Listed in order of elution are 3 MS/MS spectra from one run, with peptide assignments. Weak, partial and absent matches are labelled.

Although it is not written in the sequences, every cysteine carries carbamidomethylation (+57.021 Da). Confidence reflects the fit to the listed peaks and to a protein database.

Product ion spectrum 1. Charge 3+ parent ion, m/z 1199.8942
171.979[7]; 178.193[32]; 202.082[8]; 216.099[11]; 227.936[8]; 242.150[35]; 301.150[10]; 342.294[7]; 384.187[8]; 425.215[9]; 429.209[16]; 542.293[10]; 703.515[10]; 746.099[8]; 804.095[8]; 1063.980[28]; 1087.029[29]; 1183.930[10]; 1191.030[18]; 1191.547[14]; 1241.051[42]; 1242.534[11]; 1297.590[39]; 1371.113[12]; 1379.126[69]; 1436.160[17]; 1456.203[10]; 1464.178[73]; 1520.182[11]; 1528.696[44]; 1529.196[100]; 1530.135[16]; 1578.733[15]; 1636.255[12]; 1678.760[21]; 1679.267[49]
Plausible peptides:
  IQSNVEGLYLTD[Dehydrated]GVPFSCCNPHSPRPCLQNR | 0.30
  IQSNVEGLYLT[Dehydrated]DGVPFSCCNPHSPRPCLQNR | 0.10
  none of these | 0.60
The site of the modification is ambiguous.
Peak annotations, assuming the first:
y(17)(2+): 1063.98
y(21)(2+): 1241.05
y(22)(2+): 1297.59
y(23)(2+): 1379.13
y(25)(2+): 1464.18
y(26)(2+): 1528.70
y(29)(2+): 1678.76
b(2): 242.15
b(5): 542.29
y(26)-NH3(2+): 1520.18
b(4)-H2O: 425.22
internal-SN: 202.08
internal-QS: 216.10
internal-SNV: 301.15
internal-QSNV: 429.21
y(26)(2+) 13C: 1529.20
y(29)(2+) 13C: 1679.27

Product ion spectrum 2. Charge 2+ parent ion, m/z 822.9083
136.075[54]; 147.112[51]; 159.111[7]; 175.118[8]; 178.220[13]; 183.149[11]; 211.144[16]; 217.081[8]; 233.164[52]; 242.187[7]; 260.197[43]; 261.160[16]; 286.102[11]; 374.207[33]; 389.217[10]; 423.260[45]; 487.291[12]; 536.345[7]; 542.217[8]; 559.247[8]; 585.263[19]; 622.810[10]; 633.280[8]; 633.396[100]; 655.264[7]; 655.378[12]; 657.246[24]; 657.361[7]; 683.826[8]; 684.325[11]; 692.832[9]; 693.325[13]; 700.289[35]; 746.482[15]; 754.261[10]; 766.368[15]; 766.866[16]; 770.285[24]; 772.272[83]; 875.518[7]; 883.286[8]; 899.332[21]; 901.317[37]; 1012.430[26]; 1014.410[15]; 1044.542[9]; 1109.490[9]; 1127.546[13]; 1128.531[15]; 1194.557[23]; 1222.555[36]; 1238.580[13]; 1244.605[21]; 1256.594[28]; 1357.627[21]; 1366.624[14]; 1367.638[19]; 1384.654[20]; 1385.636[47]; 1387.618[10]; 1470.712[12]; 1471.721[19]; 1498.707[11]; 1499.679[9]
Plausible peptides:
  LFQEDDEIPLYLK with a sodium ion in place of a proton (+21.982 Da); the site is not settled | 0.90
Peak annotations:
y(1): 147.11
y(2): 260.20
y(3): 423.26
y(4): 536.35
y(5): 633.40
y(6): 746.48
y(7): 875.52
y(9): 1127.55
y(10): 1256.59
y(11): 1384.65
y(11)(2+): 692.83
y(12)(2+): 766.37
b(2): 261.16
b(3): 389.22
b(5): 633.28
b(6): 770.29
b(7): 899.33
b(8): 1012.43
b(9): 1109.49
b(10): 1222.56
b(11): 1385.64
b(12): 1498.71
y(2)-H2O: 242.19
y(10)-H2O: 1238.58
y(11)-H2O: 1366.62
y(11)-H2O(2+): 683.83
y(11)-NH3(2+): 684.33
b(11)-H2O: 1367.64
a(2): 233.16
a(10): 1194.56
a(11): 1357.63
a(12): 1470.71
internal-IP-CO: 183.15
internal-IP: 211.14
internal-PLY: 374.21
internal-IPLY: 487.29
Y immonium: 136.08
y(12)(2+) 13C: 766.87
a(12) 13C: 1471.72

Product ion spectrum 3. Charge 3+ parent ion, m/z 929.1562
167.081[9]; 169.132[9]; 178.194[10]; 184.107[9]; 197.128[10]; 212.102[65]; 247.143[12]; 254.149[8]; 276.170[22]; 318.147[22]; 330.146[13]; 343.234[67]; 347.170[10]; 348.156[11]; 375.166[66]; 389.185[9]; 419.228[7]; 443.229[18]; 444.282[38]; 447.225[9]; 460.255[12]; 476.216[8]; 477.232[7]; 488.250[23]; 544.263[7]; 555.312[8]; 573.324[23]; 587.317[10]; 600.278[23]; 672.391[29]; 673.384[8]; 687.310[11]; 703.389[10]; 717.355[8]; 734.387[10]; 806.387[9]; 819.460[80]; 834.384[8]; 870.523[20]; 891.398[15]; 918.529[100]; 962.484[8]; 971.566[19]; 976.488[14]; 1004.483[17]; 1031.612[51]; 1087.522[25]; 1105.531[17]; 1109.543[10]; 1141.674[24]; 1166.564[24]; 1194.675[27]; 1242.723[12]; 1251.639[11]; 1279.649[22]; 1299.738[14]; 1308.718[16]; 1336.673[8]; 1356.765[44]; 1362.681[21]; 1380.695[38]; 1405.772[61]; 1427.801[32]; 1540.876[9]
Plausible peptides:
  FKPSYVH[Oxidation]SFGLTPNYIVFVETPVK | 0.60
  FKP[Oxidation]SYVHSFGLTPNYIVFVETPVK | 0.10
  none of these | 0.30
The site of the modification is ambiguous.
Peak annotations, assuming the first:
y(3): 343.23
y(4): 444.28
y(5): 573.32
y(6): 672.39
y(7): 819.46
y(8): 918.53
y(9): 1031.61
y(10): 1194.68
y(11): 1308.72
y(12): 1405.77
y(12)(2+): 703.39
b(2): 276.17
b(4): 460.26
b(9): 1109.54
b(10): 1166.56
b(11): 1279.65
b(12): 1380.70
y(5)-H2O: 555.31
b(4)-NH3: 443.23
b(12)-H2O: 1362.68
internal-PV-CO: 169.13
internal-PN-CO: 184.11
internal-PV: 197.13
internal-PN: 212.10
internal-VF: 247.14
internal-PSY-H2O: 330.15
internal-PSY: 348.16
internal-PNY: 375.17
internal-FGLT: 419.23
internal-PSYV: 447.23
internal-TPNY: 476.22
internal-FVET: 477.23
internal-PNYI: 488.25
internal-PNYIV: 587.32
internal-PSYVH[Oxidation]: 600.28
internal-PSYVH[Oxidation]S: 687.31
internal-PNYIVF: 734.39

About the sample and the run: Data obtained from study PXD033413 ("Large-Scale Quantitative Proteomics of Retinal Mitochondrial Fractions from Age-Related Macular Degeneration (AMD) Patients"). The sample material stems from Homo sapiens. Sample conditions: material: retinal pigment epithelium, organelle-enriched fraction; clinical group: early AMD (Minnesota Grading System stage 2). The proteins underwent trypsin digestion. Recorded on Orbitrap Fusion Lumos.